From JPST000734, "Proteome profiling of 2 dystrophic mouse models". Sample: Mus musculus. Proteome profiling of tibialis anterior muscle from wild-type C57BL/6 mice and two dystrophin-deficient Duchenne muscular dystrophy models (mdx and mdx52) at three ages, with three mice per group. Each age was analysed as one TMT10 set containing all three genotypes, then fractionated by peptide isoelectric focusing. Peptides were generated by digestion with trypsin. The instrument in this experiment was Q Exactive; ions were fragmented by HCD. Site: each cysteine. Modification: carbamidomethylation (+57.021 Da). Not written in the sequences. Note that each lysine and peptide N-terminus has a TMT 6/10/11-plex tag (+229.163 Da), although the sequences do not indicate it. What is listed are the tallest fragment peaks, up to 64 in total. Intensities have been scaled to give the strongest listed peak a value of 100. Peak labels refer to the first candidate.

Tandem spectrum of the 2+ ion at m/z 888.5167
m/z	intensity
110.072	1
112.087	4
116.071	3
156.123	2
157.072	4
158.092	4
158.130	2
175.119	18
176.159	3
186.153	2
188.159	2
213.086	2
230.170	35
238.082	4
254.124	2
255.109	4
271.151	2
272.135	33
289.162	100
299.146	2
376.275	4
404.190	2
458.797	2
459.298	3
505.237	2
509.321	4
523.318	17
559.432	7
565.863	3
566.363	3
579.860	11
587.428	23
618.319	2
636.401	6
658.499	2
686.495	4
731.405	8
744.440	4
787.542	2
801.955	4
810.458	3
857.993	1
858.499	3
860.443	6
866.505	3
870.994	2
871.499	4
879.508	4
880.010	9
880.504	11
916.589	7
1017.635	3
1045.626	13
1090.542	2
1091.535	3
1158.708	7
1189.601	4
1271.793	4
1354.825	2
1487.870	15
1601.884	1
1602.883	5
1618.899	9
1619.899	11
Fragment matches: {"y1": 175.119, "y2": 289.162, "y3": 404.190, "y4": 505.237, "y5": 618.319, "y6": 731.405, "y7": 860.443, "y9": 1090.542, "y10": 1189.601, "b1": 587.428, "b2": 686.495, "b3": 787.542, "b4": 916.589, "b5": 1045.626, "b5(2+)": 523.318, "b6": 1158.708, "b6(2+)": 579.860, "b7": 1271.793, "b7(2+)": 636.401, "b9": 1487.870, "b9(2+)": 744.440, "y1-17": 158.092, "y2-18": 271.151, "y2-17": 272.135, "b8-18": 1354.825, "a1": 559.432, "a2": 658.499, "a5": 1017.635, "p-18(2+)": 879.508, "p-17(2+)": 880.010, "immonium R-17": 112.087, "whole tag": 230.170, "p-17(2+) isotope": 880.504}
Peptide: KVTEELLTDNR
Conf.: 0.99
Mods: only the fixed ones | Chemical formula: C71[13C]8H136N18[15N]2O25 | Monoisotopic mass: 1775.0195 Da | Bonds covered: 10 of 10 | Species: Mus musculus